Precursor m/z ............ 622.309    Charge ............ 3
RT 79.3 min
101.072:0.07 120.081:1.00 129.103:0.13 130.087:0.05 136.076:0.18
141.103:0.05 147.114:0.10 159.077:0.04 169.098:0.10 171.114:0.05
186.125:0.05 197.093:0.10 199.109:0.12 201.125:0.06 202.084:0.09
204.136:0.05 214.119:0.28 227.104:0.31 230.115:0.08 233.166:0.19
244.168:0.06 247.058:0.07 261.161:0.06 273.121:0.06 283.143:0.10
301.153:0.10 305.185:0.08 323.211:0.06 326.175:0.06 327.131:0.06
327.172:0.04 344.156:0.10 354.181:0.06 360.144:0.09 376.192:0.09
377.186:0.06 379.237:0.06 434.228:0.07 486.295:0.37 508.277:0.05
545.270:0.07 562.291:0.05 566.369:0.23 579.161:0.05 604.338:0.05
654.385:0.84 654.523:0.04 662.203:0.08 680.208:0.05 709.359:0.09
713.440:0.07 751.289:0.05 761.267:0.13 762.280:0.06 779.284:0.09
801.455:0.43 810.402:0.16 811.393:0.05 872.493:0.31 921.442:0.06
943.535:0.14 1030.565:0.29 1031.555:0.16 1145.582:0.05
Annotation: 147.114 y1, 204.136 y2, 305.185 y3, 434.228 y4, 562.291 y5, 709.359 y6, 810.402 y7, 261.161 b2, 376.192 b3, 129.103 y1-H2O, 130.087 y1-NH3, 186.125 y2-H2O, 921.442 y8-NH3, 233.166 a2, 377.186 FQT internal, 101.072 Q immonium, 120.081 F immonium, 136.076 Y immonium
Peptide matches:
1. FIDLYAGFQTFQETGK, probability 0.99
Calculated monoisotopic mass: 1863.9043 Da | Source protein: Homoisocitrate dehydrogenase, mitochondrial (LYS12, P40495) | Termini: one end was not made by the enzyme

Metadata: In terms of species, the sample is from Saccharomyces cerevisiae. The sample: material: mitochondria; method: Orbitrap Exploris 480, DDA positive mode. The protease used was trypsin.